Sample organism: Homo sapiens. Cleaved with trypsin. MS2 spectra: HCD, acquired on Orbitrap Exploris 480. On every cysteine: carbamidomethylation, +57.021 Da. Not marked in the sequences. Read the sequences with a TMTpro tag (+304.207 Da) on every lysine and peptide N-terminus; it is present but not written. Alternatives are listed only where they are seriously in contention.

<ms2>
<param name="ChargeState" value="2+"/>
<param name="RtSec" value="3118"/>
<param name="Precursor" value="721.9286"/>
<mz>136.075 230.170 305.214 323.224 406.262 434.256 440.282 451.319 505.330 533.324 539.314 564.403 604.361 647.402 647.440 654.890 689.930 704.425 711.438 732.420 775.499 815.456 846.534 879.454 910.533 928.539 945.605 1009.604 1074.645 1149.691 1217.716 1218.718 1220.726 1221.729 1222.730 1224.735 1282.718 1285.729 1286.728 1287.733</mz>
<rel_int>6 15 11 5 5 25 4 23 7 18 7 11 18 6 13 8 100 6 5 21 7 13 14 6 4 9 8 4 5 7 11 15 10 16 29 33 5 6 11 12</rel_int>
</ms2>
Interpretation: EVAQM[+15.9949]LK, 0.99
Monoisotopic mass: 1441.8460 Da | Precursor error: -2.3 ppm | Matched intensity: 61% | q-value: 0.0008 | Stretches of unproven order: none
Peak labels:
intact tag: 305.214
a1: 406.262
b1: 434.256
y1: 451.319
a2: 505.330
b2: 533.324
y2: 564.403
b3: 604.361
y3-CH4SO: 647.440
precursor-CH4SO^2+: 689.930
a4: 704.425
y3: 711.438
b4: 732.420
y4-CH4SO: 775.499
b5-CH4SO: 815.456
y5-CH4SO: 846.534
b5: 879.454
y5: 910.533
b6-CH4SO: 928.539
y6-CH4SO: 945.605
y6: 1009.604